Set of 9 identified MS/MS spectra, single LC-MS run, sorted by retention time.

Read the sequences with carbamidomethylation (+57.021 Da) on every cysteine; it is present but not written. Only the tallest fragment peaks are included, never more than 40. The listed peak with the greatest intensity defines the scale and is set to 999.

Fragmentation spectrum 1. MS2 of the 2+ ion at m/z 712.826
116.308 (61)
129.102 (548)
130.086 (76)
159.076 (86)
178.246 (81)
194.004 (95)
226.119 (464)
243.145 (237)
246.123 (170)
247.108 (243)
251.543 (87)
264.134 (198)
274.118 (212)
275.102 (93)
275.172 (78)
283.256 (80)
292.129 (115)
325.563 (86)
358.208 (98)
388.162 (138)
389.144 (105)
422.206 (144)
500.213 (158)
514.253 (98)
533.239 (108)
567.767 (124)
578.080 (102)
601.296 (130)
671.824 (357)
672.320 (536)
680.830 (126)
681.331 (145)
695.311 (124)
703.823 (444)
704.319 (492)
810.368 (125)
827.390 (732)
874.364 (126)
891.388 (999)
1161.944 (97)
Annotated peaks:
ion	m/z
y2 +QK	275.172
y3 +M[+15.9949]	422.206
y7	891.388
b2 +QY	292.129
y1-18	129.102
y1-17	130.086
y3-64	358.208
y4-17	533.239
y5-64	601.296
y7-64	827.390
y7-17	874.364
b2-18	274.118
b2-17	275.102
b3-18	388.162
b3-17	389.144
a2	264.134
prec-64^2	680.830
prec-18^2	703.823
prec-17^2	704.319
prec-64^2 13C	681.331
Likeliest peptide: QYNKPEDQM[+15.9949]QK (prob. 90%)

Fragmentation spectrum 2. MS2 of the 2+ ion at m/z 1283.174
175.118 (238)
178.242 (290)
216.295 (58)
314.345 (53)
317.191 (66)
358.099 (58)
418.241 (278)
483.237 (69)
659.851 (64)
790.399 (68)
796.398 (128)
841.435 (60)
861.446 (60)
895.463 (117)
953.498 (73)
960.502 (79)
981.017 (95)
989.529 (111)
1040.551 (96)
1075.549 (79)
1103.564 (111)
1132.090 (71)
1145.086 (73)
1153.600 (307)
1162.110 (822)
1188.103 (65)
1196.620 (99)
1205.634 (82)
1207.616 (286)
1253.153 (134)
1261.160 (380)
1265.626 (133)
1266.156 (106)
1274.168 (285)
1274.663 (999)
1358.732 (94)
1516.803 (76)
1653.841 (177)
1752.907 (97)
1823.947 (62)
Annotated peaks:
ion	m/z
y1 +R	175.118
y3 +AA	317.191
y4 +T	418.241
y11	1207.616
y18^2	989.529
y21^2 +PFT	1162.110
b7	796.398
b8 +V	895.463
b10 +HA	1103.564
b12 +VR	1358.732
b17^2	953.498
y14-17	1516.803
y15-17	1653.841
y17-17	1823.947
y18-17^2	981.017
y21-17^2	1153.600
prec-18^2	1274.168
prec-17^2	1274.663
int(PFTH)	483.237
Likeliest peptide: IEPFTHAVHAVRPHQGQIETAAR (prob. 90%)

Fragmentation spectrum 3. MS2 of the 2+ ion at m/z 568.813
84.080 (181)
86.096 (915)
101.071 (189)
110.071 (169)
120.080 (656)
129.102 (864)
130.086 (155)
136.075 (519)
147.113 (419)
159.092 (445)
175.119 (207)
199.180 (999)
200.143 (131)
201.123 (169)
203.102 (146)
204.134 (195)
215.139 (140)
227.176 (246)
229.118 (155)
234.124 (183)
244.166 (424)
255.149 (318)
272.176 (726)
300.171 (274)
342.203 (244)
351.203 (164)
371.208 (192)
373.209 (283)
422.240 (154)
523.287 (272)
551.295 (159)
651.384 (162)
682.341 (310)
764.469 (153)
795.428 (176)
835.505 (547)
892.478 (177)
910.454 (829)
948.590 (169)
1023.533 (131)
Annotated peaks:
ion	m/z
y1 +K	147.113
y2 +P	244.166
y6	682.341
y7 +I	795.428
y8 +D	910.454
y9 +I	1023.533
b2 +LI	227.176
b3 +D	342.203
y1-18	129.102
y1-17	130.086
a2	199.180
int(ID-28)	201.123
int(ID)	229.118
imm(K-17)	84.080
imm(L/I)	86.096
imm(Y)	136.075
Likeliest peptide: LIDIYSSTPK (prob. 99%)

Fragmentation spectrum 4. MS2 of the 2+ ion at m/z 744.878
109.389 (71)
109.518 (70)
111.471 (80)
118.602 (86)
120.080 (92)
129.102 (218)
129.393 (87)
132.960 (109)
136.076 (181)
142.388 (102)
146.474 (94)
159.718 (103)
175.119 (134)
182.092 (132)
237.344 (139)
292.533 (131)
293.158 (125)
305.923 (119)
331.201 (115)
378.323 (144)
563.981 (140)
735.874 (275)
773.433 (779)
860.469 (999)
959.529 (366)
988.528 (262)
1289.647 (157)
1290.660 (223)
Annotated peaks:
ion	m/z
y1 +R	175.119
y7	773.433
y8 +S	860.469
y9 +V	959.529
y12 +DTN	1289.647
b2-18	182.092
prec-18^2	735.874
y12 13C	1290.660
Likeliest peptide: QADTNVSPASMVIR (prob. 90%)

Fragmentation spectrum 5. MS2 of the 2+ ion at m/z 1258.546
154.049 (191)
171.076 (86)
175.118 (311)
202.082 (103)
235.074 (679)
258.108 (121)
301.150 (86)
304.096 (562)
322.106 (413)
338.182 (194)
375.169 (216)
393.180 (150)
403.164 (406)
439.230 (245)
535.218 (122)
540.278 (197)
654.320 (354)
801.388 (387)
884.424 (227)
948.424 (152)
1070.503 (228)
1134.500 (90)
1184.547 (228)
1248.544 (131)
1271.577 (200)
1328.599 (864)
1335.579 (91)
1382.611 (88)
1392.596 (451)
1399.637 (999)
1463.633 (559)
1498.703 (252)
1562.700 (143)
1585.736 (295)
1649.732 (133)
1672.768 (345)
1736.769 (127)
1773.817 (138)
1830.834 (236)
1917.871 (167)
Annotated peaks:
ion	m/z
y1 +R	175.118
y2 +Y	338.182
y3 +T	439.230
y4 +T	540.278
y5 +N	654.320
y6 +F	801.388
y7 +M[+15.9949]	948.424
y8 +W	1134.500
y9 +N	1248.544
y10 +S	1335.579
y11 +G	1392.596
y12 +A	1463.633
y13 +V	1562.700
y14 +S	1649.732
y15 +S	1736.769
b2 +SM[+15.9949]	235.074
b3 +S	322.106
b5 +VN	535.218
y7-64	884.424
y8-64	1070.503
y9-64	1184.547
y10-64	1271.577
y11-64	1328.599
y12-64	1399.637
y13-64	1498.703
y14-64	1585.736
y15-64	1672.768
y16-64	1773.817
y17-64	1830.834
y18-64	1917.871
b2-64	171.076
b3-64	258.108
b3-18	304.096
b4-18	403.164
int(NS)	202.082
int(SVN)	301.150
Likeliest peptide: SM[+15.9949]SVNSGTSSVAGSNWM[+15.9949]FNTTYR (prob. 99%)

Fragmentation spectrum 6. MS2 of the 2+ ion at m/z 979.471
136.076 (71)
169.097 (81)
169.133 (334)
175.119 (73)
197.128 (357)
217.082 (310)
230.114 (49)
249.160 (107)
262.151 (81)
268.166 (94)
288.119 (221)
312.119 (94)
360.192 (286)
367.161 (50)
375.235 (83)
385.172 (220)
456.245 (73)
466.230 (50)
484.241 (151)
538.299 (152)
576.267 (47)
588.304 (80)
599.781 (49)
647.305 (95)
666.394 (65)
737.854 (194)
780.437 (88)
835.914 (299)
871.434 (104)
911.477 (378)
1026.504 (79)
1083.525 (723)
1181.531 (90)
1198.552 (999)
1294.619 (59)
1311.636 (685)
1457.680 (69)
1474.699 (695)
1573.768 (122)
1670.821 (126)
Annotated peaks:
ion	m/z
y1 +R	175.119
y2 +S	262.151
y3 +L	375.235
y4 +Y	538.299
y5 +K	666.394
y6 +N	780.437
y7 +M	911.477
y8 +D	1026.504
y9 +G	1083.525
y10 +D	1198.552
y10^2	599.781
y11 +I	1311.636
y12 +Y	1474.699
y12^2	737.854
y13 +V	1573.768
y14 +P	1670.821
y14^2	835.914
y15^2 +A	871.434
b2 +TD	217.082
b3 +A	288.119
b4 +P	385.172
b5 +V	484.241
b6 +Y	647.305
y10-17	1181.531
y11-17	1294.619
y12-17	1457.680
b4-18	367.161
b5-18	466.230
a5	456.245
int(AP)	169.097
int(PV-28)	169.133
int(PV)	197.128
int(APV)	268.166
int(PVY)	360.192
int(PVYID)	588.304
imm(Y)	136.076
Likeliest peptide: TDAPVYIDGDMNKYLSR (prob. 99%)

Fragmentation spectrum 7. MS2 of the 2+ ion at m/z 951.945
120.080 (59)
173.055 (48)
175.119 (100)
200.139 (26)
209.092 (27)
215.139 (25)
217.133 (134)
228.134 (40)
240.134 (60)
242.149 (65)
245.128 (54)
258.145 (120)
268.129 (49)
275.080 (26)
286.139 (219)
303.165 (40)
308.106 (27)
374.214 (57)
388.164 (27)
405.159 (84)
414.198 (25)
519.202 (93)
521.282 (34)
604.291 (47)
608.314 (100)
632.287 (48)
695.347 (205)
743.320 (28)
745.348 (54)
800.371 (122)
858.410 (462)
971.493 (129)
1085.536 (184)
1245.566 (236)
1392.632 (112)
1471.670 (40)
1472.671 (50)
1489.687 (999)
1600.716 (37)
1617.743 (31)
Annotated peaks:
ion	m/z
y1 +R	175.119
y3 +AQ	374.214
y4 +F	521.282
y5 +S	608.314
y6 +S	695.347
y7 +Y	858.410
y8 +I	971.493
y9 +N	1085.536
y10 +C	1245.566
y11 +F	1392.632
y12 +P	1489.687
y12^2	745.348
y13 +Q	1617.743
b2 +DG	173.055
b3 +L	286.139
b4 +Q	414.198
b14	1600.716
y12-18	1471.670
y12-17	1472.671
y13-18^2	800.371
b3-18	268.129
a3	258.145
int(NI-28)	200.139
int(PF-28)	217.133
int(NI)	228.134
int(LQ)	242.149
int(PF)	245.128
int(CN)	275.080
int(FC)	308.106
int(CNI)	388.164
int(PFC)	405.159
int(PFCN)	519.202
int(PFCNI)	632.287
imm(F)	120.080
Likeliest peptide: DGLQPFCNIYSSFAQR (prob. 99%)

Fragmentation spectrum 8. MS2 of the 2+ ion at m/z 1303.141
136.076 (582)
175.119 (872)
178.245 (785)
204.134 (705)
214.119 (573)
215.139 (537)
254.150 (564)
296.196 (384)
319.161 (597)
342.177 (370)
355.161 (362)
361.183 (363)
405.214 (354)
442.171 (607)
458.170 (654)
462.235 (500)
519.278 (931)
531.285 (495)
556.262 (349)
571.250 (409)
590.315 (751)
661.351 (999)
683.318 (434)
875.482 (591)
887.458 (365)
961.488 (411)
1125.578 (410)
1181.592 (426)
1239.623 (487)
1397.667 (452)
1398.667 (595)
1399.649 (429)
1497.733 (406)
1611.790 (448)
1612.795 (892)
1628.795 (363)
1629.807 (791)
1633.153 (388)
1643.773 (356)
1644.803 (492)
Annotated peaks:
ion	m/z
y2 +GK	204.134
y3 +D	319.161
y5 +SI	519.278
y6 +A	590.315
y7 +A	661.351
y9 +TL	875.482
y11 +SY	1125.578
y12 +N	1239.623
b4	462.235
imm(Y)	136.076
Likeliest peptide: FTVNVSNFGTADINSYTLAASIDGK (prob. 90%)
Likely interfering peptide: LSLYENM[+15.9949]QNVSEFFLQDELNR (2+), giving y1 175.119, y4 531.285, y7 887.458, y9 1181.592, y11 1397.667

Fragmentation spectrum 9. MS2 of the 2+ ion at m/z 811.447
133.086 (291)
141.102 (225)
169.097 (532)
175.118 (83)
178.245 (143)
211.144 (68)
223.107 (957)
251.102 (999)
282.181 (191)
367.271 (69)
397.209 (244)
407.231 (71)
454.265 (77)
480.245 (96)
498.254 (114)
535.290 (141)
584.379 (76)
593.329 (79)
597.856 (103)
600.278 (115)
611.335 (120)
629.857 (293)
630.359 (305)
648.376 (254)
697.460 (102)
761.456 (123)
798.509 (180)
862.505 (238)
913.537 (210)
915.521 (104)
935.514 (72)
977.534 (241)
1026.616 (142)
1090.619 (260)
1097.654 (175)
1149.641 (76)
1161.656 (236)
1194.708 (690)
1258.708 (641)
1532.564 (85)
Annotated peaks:
ion	m/z
y3 +M[+15.9949]IK	407.231
y4 +Q	535.290
y5 +L	648.376
y6 +L	761.456
y7 +T	862.505
y8 +D	977.534
y9 +L	1090.619
y10 +A	1161.656
y11 +P	1258.708
y11^2	629.857
b2 +SY	251.102
y5-64	584.379
y6-64	697.460
y7-64	798.509
y8-64	913.537
y9-64	1026.616
y10-64	1097.654
y11-64	1194.708
y11-64^2	597.856
a2	223.107
int(PA-28)	141.102
int(PA)	169.097
int(IP)	211.144
int(IPA)	282.181
int(PALD)	397.209
int(PALDT)	498.254
int(PALDTL)	611.335
y11^2 13C	630.359
Likeliest peptide: SYIPALDTLLQM[+15.9949]IK (prob. 99%)

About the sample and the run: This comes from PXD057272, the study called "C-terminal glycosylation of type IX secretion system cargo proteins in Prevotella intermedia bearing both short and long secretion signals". The specimen is from Prevotella intermedia ATCC 25611 = DSM 20706. Conditions of this sample: strain: ATCC 25611; medium: brain-heart infusion and tryptic soy broth with hemin, vitamin K and cysteine; time: 24 h growth. Protease for the digest: trypsin. Measurements were performed with Orbitrap Fusion Lumos as the instrument.